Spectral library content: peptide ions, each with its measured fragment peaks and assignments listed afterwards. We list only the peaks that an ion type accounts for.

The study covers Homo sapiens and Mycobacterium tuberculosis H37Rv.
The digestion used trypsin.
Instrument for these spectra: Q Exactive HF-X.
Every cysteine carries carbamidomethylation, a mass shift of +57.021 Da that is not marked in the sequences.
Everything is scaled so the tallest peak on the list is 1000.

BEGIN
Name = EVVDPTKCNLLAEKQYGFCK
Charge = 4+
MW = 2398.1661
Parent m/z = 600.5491
mz,Int.,assignment
102.055,150,a1
120.081,297,Imm-F
129.102,949,y1-H2O
130.086,221,y1-NH3
133.043,139,Imm-C(cam)
136.076,393,Imm-Y
147.113,368,y1
187.108,189,internal VD-CO
201.123,1000,a2
211.108,127,b2-H2O
215.103,338,internal VD
229.118,224,b2
307.143,321,y2
310.176,155,b3-H2O
465.729,121,y7^2+
511.234,254,y4
565.768,249,y9^2+
622.310,276,y10^2+
652.994,371,y16^3+
674.296,320,y5
785.329,173,y6-NH3
802.355,220,y6
815.890,130,y13^2+
879.937,151,y14^2+
930.452,295,y7
1025.470,112,b9-H2O
1059.493,131,y8
1130.530,260,y9
END
Conf.: firm